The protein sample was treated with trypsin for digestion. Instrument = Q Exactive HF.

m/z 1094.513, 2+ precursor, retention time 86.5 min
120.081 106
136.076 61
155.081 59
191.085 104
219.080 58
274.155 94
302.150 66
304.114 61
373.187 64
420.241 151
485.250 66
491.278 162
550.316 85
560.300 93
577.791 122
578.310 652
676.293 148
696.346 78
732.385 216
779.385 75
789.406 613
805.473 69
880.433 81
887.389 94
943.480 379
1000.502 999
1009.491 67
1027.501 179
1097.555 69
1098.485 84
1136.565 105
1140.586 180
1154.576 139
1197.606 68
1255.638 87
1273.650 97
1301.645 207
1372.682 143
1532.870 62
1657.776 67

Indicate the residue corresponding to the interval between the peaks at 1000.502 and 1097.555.
Peak-to-peak difference 97.053; matches proline (P), residue mass 97.053.

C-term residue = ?
Tyrosine, symbol Y.

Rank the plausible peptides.
(tmtpro)-DASPGGPGGPGFASTDISMY
ID confidence: secure

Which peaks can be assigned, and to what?
1000.502	b9
578.310	b3
789.406	b6
943.480	b8
732.385	b5
1301.645	b12
491.278	b2
420.241	b1
1372.682	b13
1154.576	b11
120.081	Imm-F
1136.565	b11-H2O
191.085	internal-SM-CO
1273.650	a12
887.389	y8
560.300	b3-H2O
550.316	a3
1097.555	b10
1657.776	b16-H2O
302.150	internal-PGF
373.187	internal-PGFA
136.076	Imm-Y
304.114	internal-STD
155.081	internal-PG
219.080	internal-SM

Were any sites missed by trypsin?
None were missed.

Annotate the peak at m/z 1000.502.
m/z 1000.502 corresponds to b9, i.e. the first 9 residues (DASPGGPGG), charge 1+.